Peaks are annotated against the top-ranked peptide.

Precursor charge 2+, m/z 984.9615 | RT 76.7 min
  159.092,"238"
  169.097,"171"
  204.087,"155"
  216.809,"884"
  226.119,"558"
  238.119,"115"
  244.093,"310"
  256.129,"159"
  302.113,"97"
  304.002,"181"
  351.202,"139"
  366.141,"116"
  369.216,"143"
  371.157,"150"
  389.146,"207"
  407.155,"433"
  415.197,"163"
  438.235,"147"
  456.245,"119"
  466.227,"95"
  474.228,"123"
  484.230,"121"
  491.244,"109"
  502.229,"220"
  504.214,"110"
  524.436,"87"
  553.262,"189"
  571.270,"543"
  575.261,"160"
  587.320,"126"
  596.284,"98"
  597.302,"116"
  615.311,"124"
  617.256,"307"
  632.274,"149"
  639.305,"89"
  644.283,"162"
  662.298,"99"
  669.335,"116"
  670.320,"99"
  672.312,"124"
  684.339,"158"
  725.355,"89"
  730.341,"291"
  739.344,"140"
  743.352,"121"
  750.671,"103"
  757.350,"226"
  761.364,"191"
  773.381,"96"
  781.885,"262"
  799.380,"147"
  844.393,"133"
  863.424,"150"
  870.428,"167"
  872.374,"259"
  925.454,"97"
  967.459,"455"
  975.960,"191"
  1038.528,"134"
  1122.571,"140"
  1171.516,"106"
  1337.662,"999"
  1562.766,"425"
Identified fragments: y4 at 491.244, y8 at 925.454, y9 +L at 1038.528, y12 +PSD at 1337.662, y12^2 at 669.335, y14 +PQ at 1562.766, y14^2 at 781.885, y15^2 +Y at 863.424, b2 +QD at 244.093, b3 +Y at 407.155, b4 +P at 504.214, b5 +Q at 632.274, y4-NH3 at 474.228, y14-NH3^2 at 773.381, b3-H2O at 389.146, precursor-H2O^2 at 975.960
Proposed peptide: QDYPQPSDLSTFVNETK
P(correct): 90%
Mass error: -1.4 ppm; Cleavages seen: 7 of 16; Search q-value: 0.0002; Organism: Bos taurus; Order not shown by the fragments: Q1-D2, P6-D8, S10-V13, N14-K17

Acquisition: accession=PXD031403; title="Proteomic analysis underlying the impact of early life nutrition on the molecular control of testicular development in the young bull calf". Species of origin: Bos taurus. Conditions of this sample: material: testes parenchyma. Digestion enzyme: trypsin. Tandem mass spectra were obtained on Q Exactive by means of HCD fragmentation.